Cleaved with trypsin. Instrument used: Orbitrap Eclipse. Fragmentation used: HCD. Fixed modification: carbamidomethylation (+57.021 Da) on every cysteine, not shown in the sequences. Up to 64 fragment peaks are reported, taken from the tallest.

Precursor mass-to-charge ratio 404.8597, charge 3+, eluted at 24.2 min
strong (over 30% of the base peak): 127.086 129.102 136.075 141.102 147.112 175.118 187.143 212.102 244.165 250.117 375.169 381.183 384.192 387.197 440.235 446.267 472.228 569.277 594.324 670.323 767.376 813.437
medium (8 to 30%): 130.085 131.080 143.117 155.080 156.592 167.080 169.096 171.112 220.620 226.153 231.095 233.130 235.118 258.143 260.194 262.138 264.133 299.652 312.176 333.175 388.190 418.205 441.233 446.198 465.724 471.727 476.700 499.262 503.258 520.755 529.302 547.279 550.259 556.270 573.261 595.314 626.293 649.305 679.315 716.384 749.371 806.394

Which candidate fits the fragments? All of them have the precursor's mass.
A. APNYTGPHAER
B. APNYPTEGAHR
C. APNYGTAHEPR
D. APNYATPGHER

B, i.e. APNYPTEGAHR. How many b and y ions does each candidate match? 6 for A, 12 for B, 6 for C and 6 for D.

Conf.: confident
Peak assignments: 136.075 Y immonium; 141.102 a2; 156.592 y2^2; 169.096 b2; 175.118 y1; 220.620 y4^2; 312.176 y2; 381.183 y10^3; 384.192 y7^2; 418.205 a4; 440.235 y4; 446.198 b4; 465.724 y8^2; 569.277 y5; 573.261 int PNYPT; 626.293 b6-H2O; 670.323 y6; 749.371 y7-H2O; 767.376 y7